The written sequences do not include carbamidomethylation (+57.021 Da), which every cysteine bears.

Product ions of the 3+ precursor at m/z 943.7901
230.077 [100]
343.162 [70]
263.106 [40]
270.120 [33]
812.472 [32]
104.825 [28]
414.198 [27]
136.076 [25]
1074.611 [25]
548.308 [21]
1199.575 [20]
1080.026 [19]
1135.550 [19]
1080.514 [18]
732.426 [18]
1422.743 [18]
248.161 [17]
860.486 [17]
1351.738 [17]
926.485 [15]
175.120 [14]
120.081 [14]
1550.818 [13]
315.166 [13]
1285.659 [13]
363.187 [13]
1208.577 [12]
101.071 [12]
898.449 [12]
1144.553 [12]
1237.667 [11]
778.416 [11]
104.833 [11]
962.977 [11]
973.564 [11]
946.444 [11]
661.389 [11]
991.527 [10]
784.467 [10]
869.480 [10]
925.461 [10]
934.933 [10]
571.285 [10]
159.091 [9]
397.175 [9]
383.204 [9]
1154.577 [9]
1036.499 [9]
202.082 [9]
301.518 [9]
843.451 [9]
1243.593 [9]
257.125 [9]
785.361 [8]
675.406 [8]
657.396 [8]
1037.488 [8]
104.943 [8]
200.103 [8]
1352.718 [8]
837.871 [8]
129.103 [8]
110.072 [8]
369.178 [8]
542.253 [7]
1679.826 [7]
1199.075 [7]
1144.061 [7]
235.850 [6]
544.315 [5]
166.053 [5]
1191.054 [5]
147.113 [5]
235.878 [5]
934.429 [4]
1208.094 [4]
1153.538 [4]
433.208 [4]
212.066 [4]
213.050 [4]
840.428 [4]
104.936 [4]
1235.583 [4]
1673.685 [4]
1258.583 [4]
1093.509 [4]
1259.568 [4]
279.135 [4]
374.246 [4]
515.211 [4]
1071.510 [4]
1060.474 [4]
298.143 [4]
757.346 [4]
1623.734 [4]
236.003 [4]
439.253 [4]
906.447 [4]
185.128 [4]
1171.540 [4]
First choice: no confident match
Neutral mass: 2828.348 Da

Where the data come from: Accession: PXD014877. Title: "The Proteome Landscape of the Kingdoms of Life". Conditions of this sample: organism: Gallus gallus; fraction: high-pH fraction 7. Digestion of the proteins employed trypsin. Mass spectrometer: Q Exactive. Fragmentation method: HCD.